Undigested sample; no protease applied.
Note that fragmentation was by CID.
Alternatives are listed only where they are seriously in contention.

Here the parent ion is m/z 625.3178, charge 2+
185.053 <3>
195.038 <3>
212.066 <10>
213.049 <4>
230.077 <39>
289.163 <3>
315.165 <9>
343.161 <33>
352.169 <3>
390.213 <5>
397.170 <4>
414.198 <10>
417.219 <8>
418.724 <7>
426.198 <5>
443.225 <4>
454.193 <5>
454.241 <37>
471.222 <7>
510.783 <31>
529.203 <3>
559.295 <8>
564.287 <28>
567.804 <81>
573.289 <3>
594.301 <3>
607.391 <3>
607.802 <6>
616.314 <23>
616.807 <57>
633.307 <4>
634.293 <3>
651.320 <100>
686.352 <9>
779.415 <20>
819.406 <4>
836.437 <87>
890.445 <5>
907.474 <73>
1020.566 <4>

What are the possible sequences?
DNIAGKSFQNR
How sure: 0.99
Competing matches: n/a

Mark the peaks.
b2-H2O	212.066
b2-NH3	213.049
b2	230.077
y2	289.163
a3	315.165
b3	343.161
y6++	390.213
b4-NH3	397.170
b4	414.198
y3	417.219
y7++	418.724
a5	443.225
b5-NH3	454.193
y8++	454.241
b5	471.222
y9++	510.783
y10-NH3++	559.295
y4	564.287
y10++	567.804
parent-H2O++	616.314
parent-NH3++	616.807
y5-H2O	633.307
y5-NH3	634.293
y5	651.320
b7	686.352
y6	779.415
y7-NH3	819.406
y7	836.437
y8-NH3	890.445
y8	907.474
y9	1020.566